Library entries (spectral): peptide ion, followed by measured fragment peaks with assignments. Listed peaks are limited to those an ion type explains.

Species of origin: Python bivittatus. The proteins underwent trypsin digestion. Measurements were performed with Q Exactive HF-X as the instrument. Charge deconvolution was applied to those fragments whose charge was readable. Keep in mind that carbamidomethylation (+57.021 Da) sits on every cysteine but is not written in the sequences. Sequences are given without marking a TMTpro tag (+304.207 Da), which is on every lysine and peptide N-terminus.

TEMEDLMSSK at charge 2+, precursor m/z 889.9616
```text
305.214 317 <tag ion>;
406.261 72 <b1>;
451.320 358 <y1>;
507.311 27 <a2>;
535.305 74 <b2>;
538.352 122 <y2>;
666.345 47 <b3>;
756.421 137 <y4>;
795.385 71 <b4>;
869.507 161 <y5>;
880.953 66 <prec-H2O++>;
910.414 329 <b5>;
984.533 98 <y6>;
1023.498 162 <b6>;
1113.575 27 <y7>;
1154.536 88 <b7>;
1213.575 30 <a8>;
1223.561 25 <b8-H2O>;
1241.572 40 <b8>;
1310.595 43 <b9-H2O>;
1328.598 53 <b9>;
1373.658 68 <y9>;
1778.902 999 <prec>
```
Probability correct: 0.99

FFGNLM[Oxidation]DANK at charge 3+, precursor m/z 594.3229
```text
120.081 129 <imm(F)>;
159.077 28 <int(DA-CO)>;
172.072 38 <int(GN)>;
187.072 23 <int(DA)>;
261.127 16 <int(LM[Oxidation])>;
263.070 119 <int(M[Oxidation]D)>;
305.215 223 <tag ion>;
319.140 32 <int(FGN)>;
334.107 37 <int(M[Oxidation]DA)>;
376.154 39 <int(LM[Oxidation]D)>;
424.288 68 <a1>;
451.320 308 <y1>;
452.283 324 <b1>;
548.337 73 <y2-NH3>;
565.363 353 <y2>;
571.357 31 <a2>;
599.352 222 <b2>;
619.373 19 <y3-NH3>;
636.401 180 <y3>;
656.373 256 <b3>;
733.416 12 <y4-H2O>;
734.399 36 <y4-NH3>;
742.421 124 <a4>;
751.428 220 <y4>;
770.416 999 <b4>;
834.466 23 <y5-CH4SO>;
855.505 30 <a5>;
883.500 145 <b5>;
898.463 16 <y5>;
1013.514 10 <b6-NH3>;
1081.564 20 <b7-CH4SO>
```
Probability correct: 0.99